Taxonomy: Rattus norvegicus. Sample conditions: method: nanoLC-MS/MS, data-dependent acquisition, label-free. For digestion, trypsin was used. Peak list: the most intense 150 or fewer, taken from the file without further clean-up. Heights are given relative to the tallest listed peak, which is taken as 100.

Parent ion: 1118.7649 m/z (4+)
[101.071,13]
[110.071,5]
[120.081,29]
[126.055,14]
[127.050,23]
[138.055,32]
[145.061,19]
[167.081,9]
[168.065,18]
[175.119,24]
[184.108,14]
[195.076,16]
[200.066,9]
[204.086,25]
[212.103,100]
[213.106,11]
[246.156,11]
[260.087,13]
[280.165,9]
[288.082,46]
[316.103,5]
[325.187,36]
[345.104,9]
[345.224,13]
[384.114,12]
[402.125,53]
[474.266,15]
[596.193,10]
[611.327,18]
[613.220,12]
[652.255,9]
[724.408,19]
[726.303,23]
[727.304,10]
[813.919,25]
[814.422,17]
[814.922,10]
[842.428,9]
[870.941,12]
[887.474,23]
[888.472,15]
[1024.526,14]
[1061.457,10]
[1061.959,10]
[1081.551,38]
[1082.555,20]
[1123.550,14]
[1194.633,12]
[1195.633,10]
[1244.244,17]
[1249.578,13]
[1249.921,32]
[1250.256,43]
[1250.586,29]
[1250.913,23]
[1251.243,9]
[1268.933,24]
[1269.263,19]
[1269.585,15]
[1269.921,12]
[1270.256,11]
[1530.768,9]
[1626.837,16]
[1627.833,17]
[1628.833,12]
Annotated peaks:
- y1+ +R, 175.12
- y2+ +A, 246.16
- y3+ +V, 345.22
- y4+ +E, 474.27
- y5+ +H, 611.33
- y6+ +L, 724.41
- y7+ +Y, 887.47
- y8+ +H, 1024.53
- y9+ +G, 1081.55
- y10+ +L, 1194.63
- y14+, 1626.84
- y14++, 813.92
- y15++ +N, 870.94
- y32+++, 1249.58
- b2+ +(cam)-DD, 288.08
- b3+ +N, 402.13
- b5+ +PN, 613.22
- b6+ +L, 726.30
- b3-H2O+, 384.11
- b5-NH3+, 596.19
- b18-H2O++, 1061.46
- a1+, 145.06
- a2+, 260.09
- NP-CO internal, 184.11
- NP internal, 212.10
- PNL internal, 325.19
- Q immonium, 101.07
- H immonium, 110.07
- F immonium, 120.08
- NP internal 13C, 213.11
- b6+ 13C, 727.30
- y14++ 13C, 814.42
- y14++ 13C2, 814.92
- y7+ 13C, 888.47
- b18-H2O++ 13C, 1061.96
- y9+ 13C, 1082.56
- y10+ 13C, 1195.63
- y32+++ 13C, 1249.92
- y32+++ 13C2, 1250.26
- y32+++ 13C3, 1250.59
- y14+ 13C, 1627.83
- y14+ 13C2, 1628.83
Top hit: (cam)-DDNPNLPPFQRPEAEAMC(cam)TSFQENPTSFLGHYLHEVAR
Confidence: possible
Precursor neutral mass: 4471.030 Da